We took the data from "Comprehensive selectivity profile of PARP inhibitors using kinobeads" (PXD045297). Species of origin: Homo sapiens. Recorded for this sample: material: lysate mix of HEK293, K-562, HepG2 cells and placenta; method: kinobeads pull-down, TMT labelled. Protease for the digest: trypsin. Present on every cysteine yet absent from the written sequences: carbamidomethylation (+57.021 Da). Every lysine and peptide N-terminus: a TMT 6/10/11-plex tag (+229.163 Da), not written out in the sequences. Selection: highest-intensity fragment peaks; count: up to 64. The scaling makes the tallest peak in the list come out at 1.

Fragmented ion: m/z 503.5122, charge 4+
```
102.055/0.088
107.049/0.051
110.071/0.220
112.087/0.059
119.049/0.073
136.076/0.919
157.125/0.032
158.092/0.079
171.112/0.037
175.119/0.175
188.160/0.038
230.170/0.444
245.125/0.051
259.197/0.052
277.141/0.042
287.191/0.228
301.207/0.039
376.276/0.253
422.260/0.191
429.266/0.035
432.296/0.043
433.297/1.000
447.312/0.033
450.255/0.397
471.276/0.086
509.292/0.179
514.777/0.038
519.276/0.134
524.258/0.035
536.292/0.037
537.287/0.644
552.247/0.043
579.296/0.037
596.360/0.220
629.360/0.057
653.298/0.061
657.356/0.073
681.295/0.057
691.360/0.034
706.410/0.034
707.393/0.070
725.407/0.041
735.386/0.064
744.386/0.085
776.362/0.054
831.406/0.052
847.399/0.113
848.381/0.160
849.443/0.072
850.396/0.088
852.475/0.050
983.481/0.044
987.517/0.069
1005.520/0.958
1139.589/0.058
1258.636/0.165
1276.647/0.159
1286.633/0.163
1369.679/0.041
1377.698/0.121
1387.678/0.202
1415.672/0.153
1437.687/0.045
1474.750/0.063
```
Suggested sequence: GYSPTHREEEYGK (secure)
Formula: C83[13C]8H137N21[15N]2O28
Monoisotopic mass: 2010.0212 Da
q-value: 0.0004
Species: Homo sapiens
Order not shown by the fragments: none
Matched peaks:
```
102.055/0.088 "immonium E"
107.049/0.051 "none"
110.071/0.220 "immonium H"
112.087/0.059 "immonium R-NH3"
119.049/0.073 "none"
136.076/0.919 "immonium Y"
157.125/0.032 "none"
158.092/0.079 "none"
171.112/0.037 "none"
175.119/0.175 "none"
188.160/0.038 "none"
230.170/0.444 "whole tag"
245.125/0.051 "none"
259.197/0.052 "a1"
277.141/0.042 "none"
287.191/0.228 "b1"
301.207/0.039 "none"
376.276/0.253 "y1"
422.260/0.191 "a2"
429.266/0.035 "none"
432.296/0.043 "none"
433.297/1.000 "y2"
447.312/0.033 "none"
450.255/0.397 "b2"
471.276/0.086 "none"
509.292/0.179 "a3"
514.777/0.038 "b7²⁺"
519.276/0.134 "b3-H2O"
524.258/0.035 "internal-THRE"
536.292/0.037 "none"
537.287/0.644 "b3"
552.247/0.043 "none"
579.296/0.037 "b8²⁺"
596.360/0.220 "y3"
629.360/0.057 "none"
653.298/0.061 "none"
657.356/0.073 "none"
681.295/0.057 "none"
691.360/0.034 "none"
706.410/0.034 "none"
707.393/0.070 "y4-H2O"
725.407/0.041 "y4"
735.386/0.064 "b5"
744.386/0.085 "none"
776.362/0.054 "none"
831.406/0.052 "none"
847.399/0.113 "none"
848.381/0.160 "none"
849.443/0.072 "none"
850.396/0.088 "none"
852.475/0.050 "none"
983.481/0.044 "y6"
987.517/0.069 "none"
1005.520/0.958 "none"
1139.589/0.058 "y7"
1258.636/0.165 "y8-H2O"
1276.647/0.159 "y8"
1286.633/0.163 "b9"
1369.679/0.041 "none"
1377.698/0.121 "y9"
1387.678/0.202 "a10"
1415.672/0.153 "b10"
1437.687/0.045 "none"
1474.750/0.063 "y10"
```